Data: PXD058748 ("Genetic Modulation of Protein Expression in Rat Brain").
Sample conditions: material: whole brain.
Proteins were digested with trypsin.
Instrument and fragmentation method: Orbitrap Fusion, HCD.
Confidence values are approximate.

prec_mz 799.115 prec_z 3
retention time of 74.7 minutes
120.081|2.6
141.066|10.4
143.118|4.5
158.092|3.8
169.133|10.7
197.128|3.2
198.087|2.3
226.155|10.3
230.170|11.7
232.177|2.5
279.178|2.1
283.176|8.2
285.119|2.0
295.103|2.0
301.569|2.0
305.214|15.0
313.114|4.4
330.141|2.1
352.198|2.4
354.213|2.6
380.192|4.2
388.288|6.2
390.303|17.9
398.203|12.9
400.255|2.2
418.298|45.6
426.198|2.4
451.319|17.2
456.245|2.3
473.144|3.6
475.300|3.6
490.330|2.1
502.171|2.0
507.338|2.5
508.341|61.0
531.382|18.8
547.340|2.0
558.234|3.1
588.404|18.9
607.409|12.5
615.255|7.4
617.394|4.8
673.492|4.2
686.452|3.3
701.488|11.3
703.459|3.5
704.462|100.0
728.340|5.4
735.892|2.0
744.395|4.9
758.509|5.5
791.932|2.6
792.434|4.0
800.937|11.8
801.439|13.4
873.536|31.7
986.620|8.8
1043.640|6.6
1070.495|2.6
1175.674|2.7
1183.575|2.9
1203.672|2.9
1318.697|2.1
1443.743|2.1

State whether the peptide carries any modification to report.
Yes. Mods: a TMTpro tag on the N-terminus, carbamidomethylation on C9, oxidation on M12 and a TMTpro tag on K18.

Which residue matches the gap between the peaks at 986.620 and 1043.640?
The spacing comes out at 57.020. That corresponds to glycine (G), residue mass 57.021.

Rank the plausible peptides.
[TMTpro]-ILGLGDLGC[Carbamidomethyl]NGM[Oxidation]GIPVGK[TMTpro] 99%

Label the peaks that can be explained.
y1 +K[TMTpro] 451.319; y2 +G 508.341; y3 +V 607.409; y4 +P 704.462; b1 +[TMTpro]-I 418.298; b2 +L 531.382; b3 +G 588.404; b4 +L 701.488; b5 +G 758.509; b6 +D 873.536; b7 +L 986.620; b8 +G 1043.640; b9 +C[Carbamidomethyl] 1203.672; y2-H2O 490.330; y4-H2O 686.452; a1 390.303; a4 673.492; a9 1175.674; internal-PV-CO 169.133; internal-PV 197.128; cleaved tag 305.214

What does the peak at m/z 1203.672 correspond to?
The peak at m/z 1203.672 is b9: the first 9 residues (ILGLGDLGC), charge 1+.